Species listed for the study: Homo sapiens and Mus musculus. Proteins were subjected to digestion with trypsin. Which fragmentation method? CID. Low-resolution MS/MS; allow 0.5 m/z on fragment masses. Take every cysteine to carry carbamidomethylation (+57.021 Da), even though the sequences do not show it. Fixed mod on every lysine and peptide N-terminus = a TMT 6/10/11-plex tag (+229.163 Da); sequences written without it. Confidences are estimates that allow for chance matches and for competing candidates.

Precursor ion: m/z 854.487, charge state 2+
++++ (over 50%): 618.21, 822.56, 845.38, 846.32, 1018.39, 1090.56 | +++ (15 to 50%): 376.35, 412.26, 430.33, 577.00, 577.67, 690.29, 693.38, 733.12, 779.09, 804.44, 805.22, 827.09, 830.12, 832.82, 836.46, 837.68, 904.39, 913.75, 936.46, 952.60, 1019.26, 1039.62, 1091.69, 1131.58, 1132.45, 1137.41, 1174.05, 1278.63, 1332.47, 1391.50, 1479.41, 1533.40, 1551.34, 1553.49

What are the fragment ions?
y1 +K (376.35), y3 +IE (618.21), y4 +D (733.12), y6 +GN (904.39), y7 +N (1018.39), y8 +L (1131.58), y9 +F (1278.63), y10 +L (1391.50), b2 +SL (430.33), b4 +FL (690.29), b5 +N (804.44), b8 +GND (1090.56), b10 +IE (1332.47), b2-H2O (412.26), prec-H2O^2+ (845.38), b8 isotope (1091.69), y8 isotope (1132.45)

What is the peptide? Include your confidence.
{"SLFLNGNDIEK": 0.99}

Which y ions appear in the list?
y1, y3, y4, y6, y7, y8, y9 and y10.

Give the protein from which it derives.
SLIT and NTRK-like protein 3 (SLITRK3, O94933, Homo sapiens), residues 460 to 470; it is shared, with other genes numbering 1.

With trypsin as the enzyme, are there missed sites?
Zero.